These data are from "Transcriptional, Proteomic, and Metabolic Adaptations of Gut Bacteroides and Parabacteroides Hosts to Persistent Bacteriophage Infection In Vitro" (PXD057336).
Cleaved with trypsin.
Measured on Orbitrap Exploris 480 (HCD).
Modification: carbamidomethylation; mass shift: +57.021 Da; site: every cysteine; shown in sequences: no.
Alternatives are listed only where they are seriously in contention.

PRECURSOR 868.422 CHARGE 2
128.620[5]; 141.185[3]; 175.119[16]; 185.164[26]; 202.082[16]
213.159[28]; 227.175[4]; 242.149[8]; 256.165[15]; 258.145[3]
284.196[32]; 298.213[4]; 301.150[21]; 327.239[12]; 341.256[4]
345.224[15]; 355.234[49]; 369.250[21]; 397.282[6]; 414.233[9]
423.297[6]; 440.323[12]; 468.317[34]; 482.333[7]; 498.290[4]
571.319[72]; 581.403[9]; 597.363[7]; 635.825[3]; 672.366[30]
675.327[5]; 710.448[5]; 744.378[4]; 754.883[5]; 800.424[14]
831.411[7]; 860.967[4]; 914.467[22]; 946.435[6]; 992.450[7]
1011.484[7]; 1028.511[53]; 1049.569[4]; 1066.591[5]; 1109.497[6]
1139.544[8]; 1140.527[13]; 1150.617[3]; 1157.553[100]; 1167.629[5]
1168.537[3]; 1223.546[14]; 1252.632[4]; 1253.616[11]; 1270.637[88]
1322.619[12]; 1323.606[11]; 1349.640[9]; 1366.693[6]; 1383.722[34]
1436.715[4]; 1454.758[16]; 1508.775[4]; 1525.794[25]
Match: SNVIVNYDSPWNATR (0.90)
Modifications: none
Calculated mass: 1734.8325 Da
Intensity explained: 11%
Backbone bonds with an ion: 9 of 14
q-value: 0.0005
Neutral mass: 1734.829 Da
Assignments:
- y1, 175.119
- b2, 202.082
- b3, 301.150
- b4, 414.233
- y6, 744.378
- y7, 831.411
- y8, 946.435
- y9, 1109.497
- y10, 1223.546
- y11, 1322.619
Looks chimeric with: SAVEPFISTEMSPANR (2+), giving b3 258.145, y6 675.327, y9 992.450, y12 1349.640